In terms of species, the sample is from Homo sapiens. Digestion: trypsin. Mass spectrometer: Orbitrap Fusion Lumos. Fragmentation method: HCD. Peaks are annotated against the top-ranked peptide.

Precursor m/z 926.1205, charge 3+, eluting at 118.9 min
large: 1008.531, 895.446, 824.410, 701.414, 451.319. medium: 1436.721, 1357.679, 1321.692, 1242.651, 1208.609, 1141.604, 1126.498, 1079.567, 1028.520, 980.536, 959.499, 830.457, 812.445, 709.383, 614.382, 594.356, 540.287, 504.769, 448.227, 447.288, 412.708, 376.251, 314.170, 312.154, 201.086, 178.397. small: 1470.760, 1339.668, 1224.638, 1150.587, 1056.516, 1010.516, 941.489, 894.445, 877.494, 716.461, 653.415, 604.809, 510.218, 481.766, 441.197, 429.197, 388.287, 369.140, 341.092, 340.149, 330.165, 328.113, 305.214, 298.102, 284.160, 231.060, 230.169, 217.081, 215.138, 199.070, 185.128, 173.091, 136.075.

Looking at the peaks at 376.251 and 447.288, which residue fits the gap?
The residue matching the gap of 71.037 is alanine (A), residue mass 71.037.

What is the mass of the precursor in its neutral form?
2775.340 Da. Working: subtract the proton mass 1.00728 from the m/z, then multiply by 3.

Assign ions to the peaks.
451.319: y1 +K(+304.21); 614.382: y2 +Y; 701.414: y3 +S; 830.457: y4 +E; 959.499: y5 +E; 1126.498: y6 +S(+79.97); 376.251: b1 +(+304.21)-A; 447.288: b2 +A; 594.356: b3 +F; 709.383: b4 +D; 824.410: b5 +D; 895.446: b6 +A; 1008.531: b7 +I; 1079.567: b8 +A; 1208.609: b9 +E; 1321.692: b10 +L; 1436.721: b11 +D; 812.445: y4-H2O; 941.489: y5-H2O; 1028.520: y6-H3PO4; 1141.604: y7-H3PO4; 1242.651: y8-H3PO4; 1357.679: y9-H3PO4; 1470.760: y10-H3PO4; 980.536: a7; 173.091: int. AE-CO; 185.128: int. AI; 199.070: int. DT-H2O; 201.086: int. AE; 215.138: int. TL; 217.081: int. DT; 231.060: int. DD; 312.154: int. LDT-H2O; 314.170: int. IAE; 330.165: int. LDT; 429.197: int. AELD; 136.075: imm(Y); 305.214: tag ion

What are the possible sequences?
#1 (+304.21)-AAFDDAIAELDTLS(+79.97)EESYK(+304.21): confident

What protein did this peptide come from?
14-3-3 protein epsilon (YWHAE, P62258), residues 197 to 215.

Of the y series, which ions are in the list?
y1, y2, y3, y4, y5 and y6.

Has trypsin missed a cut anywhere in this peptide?
None present.